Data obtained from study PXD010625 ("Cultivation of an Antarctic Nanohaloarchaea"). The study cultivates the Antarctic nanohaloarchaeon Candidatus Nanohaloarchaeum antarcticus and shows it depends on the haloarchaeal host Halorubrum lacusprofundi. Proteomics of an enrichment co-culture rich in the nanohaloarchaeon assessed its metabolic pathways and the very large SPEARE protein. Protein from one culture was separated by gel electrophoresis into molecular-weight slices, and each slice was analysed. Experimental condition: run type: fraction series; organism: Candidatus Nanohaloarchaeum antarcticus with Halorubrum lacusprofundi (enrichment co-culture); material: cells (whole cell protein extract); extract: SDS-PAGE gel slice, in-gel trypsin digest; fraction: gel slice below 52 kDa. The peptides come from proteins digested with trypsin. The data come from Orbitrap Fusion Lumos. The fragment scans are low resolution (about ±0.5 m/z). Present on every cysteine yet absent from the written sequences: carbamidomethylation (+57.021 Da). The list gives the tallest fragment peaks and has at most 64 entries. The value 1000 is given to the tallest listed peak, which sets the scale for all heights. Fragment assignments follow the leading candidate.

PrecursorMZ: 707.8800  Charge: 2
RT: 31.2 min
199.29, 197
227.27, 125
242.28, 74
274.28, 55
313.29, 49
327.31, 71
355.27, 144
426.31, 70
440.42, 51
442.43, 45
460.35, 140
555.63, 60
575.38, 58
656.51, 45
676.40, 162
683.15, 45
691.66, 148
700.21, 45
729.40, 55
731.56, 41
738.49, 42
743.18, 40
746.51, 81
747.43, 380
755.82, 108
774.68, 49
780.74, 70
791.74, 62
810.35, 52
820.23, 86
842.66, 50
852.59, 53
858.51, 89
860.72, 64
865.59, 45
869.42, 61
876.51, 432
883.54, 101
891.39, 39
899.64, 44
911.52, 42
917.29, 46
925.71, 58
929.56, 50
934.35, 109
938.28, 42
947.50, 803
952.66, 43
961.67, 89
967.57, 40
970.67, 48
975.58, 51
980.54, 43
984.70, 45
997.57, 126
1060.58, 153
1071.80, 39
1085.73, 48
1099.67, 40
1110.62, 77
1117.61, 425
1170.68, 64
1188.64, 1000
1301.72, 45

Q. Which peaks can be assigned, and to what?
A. 274.28 (y2 +VR); 460.35 (y4 +GE); 575.38 (y5 +D); 676.40 (y6 +T); 747.43 (y7 +A); 876.51 (y8 +E); 947.50 (y9 +A); 1060.58 (y10 +L); 1117.61 (y11 +G); 1188.64 (y12 +A); 1301.72 (y13 +I); 227.27 (b2 +II); 355.27 (b4 +AG); 729.40 (y7-18); 858.51 (y8-18); 929.56 (y9-18); 1099.67 (y11-18); 1170.68 (y12-18); 199.29 (a2); 327.31 (a4); 440.42 (a5)

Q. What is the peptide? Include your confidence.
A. IIAGLAEATDGEVR
Assignment confidence: 99%

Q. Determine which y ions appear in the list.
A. y2, y4, y5, y6, y7, y8, y9, y10, y11, y12 and y13.